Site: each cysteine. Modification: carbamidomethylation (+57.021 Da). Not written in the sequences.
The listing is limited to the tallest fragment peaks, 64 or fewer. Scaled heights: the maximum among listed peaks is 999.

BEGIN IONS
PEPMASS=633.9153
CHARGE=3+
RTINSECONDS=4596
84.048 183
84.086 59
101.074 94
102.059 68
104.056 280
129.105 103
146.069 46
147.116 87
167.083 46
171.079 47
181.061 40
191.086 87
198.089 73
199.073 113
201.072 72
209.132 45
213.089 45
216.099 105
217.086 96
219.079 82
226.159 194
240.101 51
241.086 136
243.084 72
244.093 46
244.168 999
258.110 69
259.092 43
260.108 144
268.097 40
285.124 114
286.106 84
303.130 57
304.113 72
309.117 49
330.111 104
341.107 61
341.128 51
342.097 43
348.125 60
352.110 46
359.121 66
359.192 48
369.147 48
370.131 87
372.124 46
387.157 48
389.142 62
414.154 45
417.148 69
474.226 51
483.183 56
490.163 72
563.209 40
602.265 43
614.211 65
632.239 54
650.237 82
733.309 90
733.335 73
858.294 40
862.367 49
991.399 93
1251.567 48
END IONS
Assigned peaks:
m/z 244.168: y2 +PK
m/z 359.192: y3 +D
m/z 474.226: y4 +D
m/z 733.309: y6 +MQ
m/z 862.367: y7 +E
m/z 991.399: y8 +E
m/z 219.079: b2 +MS
m/z 348.125: b3 +E
m/z 563.209: b5 +SQ
m/z 650.237: b6 +S
m/z 201.072: b2-18
m/z 330.111: b3-18
m/z 417.148: b4-18
m/z 632.239: b6-18
m/z 191.086: a2
m/z 303.130: internal SQS
m/z 304.113: internal SES
m/z 359.121: internal QDD
m/z 490.163: internal MQDD
Sequence: MSESQSMQEEMQDDPK, almost certain
Mods: none
Molecular formula: C73H118N20O33S3
Calculated mass: 1898.7332 Da
Mass error: -4.8 ppm
Bonds covered: 10 of 15
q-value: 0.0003
Order not fixed by the main ion series: M1-S2, S4-Q5, M7-Q8, M11-Q12, P15-K16

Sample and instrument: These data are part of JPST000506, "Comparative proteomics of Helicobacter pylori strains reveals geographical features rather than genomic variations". Experimental condition: organism: Helicobacter pylori. Enzymatic digestion was performed using trypsin.